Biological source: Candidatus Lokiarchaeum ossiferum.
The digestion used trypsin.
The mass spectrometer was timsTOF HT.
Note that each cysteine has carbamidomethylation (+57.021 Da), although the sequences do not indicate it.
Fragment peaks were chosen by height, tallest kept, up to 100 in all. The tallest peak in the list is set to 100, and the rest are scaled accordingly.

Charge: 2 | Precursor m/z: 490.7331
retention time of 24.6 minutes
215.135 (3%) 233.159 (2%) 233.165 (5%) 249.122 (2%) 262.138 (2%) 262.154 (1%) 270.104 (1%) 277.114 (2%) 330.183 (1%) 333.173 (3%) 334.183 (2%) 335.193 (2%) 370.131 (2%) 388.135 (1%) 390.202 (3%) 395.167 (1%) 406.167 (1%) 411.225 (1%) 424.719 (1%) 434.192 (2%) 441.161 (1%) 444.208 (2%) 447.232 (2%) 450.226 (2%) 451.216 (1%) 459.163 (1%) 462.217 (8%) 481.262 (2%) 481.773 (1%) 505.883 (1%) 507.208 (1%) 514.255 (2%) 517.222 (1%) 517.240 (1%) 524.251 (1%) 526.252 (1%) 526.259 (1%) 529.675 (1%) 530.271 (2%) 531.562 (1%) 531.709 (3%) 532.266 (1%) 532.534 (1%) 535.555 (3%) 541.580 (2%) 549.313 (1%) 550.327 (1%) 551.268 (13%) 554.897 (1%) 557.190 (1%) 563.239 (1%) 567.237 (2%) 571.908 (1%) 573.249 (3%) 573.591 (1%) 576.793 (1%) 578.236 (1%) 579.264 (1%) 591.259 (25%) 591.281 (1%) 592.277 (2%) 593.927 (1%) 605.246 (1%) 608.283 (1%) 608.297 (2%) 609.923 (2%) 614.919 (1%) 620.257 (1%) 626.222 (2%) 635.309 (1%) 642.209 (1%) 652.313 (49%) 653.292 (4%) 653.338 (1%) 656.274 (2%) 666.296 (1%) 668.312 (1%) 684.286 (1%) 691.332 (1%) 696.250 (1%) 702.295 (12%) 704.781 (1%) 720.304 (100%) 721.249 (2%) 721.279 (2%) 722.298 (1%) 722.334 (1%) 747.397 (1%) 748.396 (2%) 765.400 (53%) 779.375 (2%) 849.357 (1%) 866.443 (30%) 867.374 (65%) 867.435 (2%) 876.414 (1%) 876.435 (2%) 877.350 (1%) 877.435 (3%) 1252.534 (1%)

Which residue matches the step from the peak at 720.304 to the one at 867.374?
The spacing of 147.070 matches phenylalanine (F), whose residue mass is 147.068.

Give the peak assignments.
* 262.138 = y2 +DK
* 333.173 = y3 +A
* 462.217 = y4 +E
* 591.259 = y5 +E
* 720.304 = y6 +E
* 867.374 = y7 +F
* 434.192 = y7^2+
* 390.202 = b3 +LFE
* 444.208 = y4-H2O
* 573.249 = y5-H2O
* 702.295 = y6-H2O
* 849.357 = y7-H2O
* 233.165 = a2
* 388.135 = internal-EEE

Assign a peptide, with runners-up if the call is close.
LFEEEADK (99%)